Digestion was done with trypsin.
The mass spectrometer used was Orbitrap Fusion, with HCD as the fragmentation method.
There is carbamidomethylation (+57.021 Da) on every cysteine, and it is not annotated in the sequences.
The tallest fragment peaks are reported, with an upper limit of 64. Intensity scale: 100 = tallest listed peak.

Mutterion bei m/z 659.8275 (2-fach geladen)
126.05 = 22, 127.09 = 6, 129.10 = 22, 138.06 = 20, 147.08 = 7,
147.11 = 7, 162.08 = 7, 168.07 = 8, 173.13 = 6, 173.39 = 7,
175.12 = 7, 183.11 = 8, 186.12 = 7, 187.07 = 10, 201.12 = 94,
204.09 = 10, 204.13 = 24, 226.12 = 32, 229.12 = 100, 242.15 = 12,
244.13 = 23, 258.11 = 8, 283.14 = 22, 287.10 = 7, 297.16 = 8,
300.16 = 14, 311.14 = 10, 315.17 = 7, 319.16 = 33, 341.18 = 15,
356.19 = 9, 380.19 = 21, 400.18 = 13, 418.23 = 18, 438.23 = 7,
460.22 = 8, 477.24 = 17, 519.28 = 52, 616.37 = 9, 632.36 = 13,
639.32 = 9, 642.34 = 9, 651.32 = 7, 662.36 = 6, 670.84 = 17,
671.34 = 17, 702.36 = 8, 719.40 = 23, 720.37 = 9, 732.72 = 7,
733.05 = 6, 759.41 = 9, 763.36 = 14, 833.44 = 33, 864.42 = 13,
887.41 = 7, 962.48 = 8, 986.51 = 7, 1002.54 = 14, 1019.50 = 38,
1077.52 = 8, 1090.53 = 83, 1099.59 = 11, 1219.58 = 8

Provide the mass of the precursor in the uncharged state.
The expression (m/z − 1.00728) × 2 evaluates to 1317.640 Da.

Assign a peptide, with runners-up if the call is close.
VEAGENSITVDGK
Conf.: confident, 99%
Not ruled out: none in contention

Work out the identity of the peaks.
229.12 = b2 | 201.12 = a2 | 1090.53 = y11 | 519.28 = y5 | 1019.50 = y10 | 833.44 = y8 | 319.16 = y3 | 204.13 = y2 | 719.40 = y7 | 129.10 = y1-H2O | 418.23 = y4 | 300.16 = b3 | 632.36 = y6 | 187.07 = int. GE | 1219.58 = y12 | 258.11 = int. EAG | 962.48 = y9 | 297.16 = int. NSI-H2O | 147.11 = y1 | 186.12 = y2-H2O | 315.17 = int. NSI

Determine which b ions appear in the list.
b2 and b3.

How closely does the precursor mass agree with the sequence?
The m/z should be 659.8279 in theory, so the error is -0.6 ppm.

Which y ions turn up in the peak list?
y1, y2, y3, y4, y5, y6, y7, y8, y9, y10, y11 and y12.